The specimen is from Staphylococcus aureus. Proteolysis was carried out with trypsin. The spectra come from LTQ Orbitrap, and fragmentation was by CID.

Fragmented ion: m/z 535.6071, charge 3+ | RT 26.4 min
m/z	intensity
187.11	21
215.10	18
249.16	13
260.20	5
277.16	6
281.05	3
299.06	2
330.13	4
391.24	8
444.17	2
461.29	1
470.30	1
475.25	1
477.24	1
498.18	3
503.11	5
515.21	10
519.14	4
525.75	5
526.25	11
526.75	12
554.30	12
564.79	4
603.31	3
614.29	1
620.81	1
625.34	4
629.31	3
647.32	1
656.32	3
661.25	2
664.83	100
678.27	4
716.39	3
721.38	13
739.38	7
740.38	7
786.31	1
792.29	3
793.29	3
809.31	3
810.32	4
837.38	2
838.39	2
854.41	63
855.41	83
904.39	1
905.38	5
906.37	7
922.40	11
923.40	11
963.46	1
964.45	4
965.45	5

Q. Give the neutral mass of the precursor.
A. 1603.799 Da, i.e. (m/z − 1.00728) × 3.

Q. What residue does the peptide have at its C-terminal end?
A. Lysine (K)

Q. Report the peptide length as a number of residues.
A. Length: 13 residues.

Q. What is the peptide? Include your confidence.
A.
1. YLAEHFQLQNVDK (very strong)

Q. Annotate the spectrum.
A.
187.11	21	?
215.10	18	?
249.16	13	a2
260.20	5	?
277.16	6	b2
281.05	3	?
299.06	2	?
330.13	4	?
391.24	8	?
444.17	2	?
461.29	1	?
470.30	1	?
475.25	1	y4
477.24	1	?
498.18	3	?
503.11	5	?
515.21	10	?
519.14	4	?
525.75	5	?
526.25	11	?
526.75	12	?
554.30	12	?
564.79	4	y9^2
603.31	3	y5
614.29	1	b5
620.81	1	?
625.34	4	?
629.31	3	y10^2
647.32	1	?
656.32	3	y11-NH3^2
661.25	2	?
664.83	100	y11^2
678.27	4	?
716.39	3	y6
721.38	13	y12^2
739.38	7	?
740.38	7	?
786.31	1	?
792.29	3	?
793.29	3	?
809.31	3	?
810.32	4	?
837.38	2	?
838.39	2	?
854.41	63	?
855.41	83	?
904.39	1	?
905.38	5	?
906.37	7	?
922.40	11	?
923.40	11	?
963.46	1	?
964.45	4	?
965.45	5	?

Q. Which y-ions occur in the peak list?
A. y4, y5, y6, y9, y10, y11 and y12.

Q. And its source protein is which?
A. Phenol-soluble modulin export ABC transporter ATP-binding protein PmtC (pmtC, A0A6G4QRE8), residues 228 to 240; it is shared, with other genes numbering 2.

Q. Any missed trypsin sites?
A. No site was missed.

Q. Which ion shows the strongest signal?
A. m/z 664.83 is y11^2: the last 11 residues (AEHFQLQNVDK), charge 2+.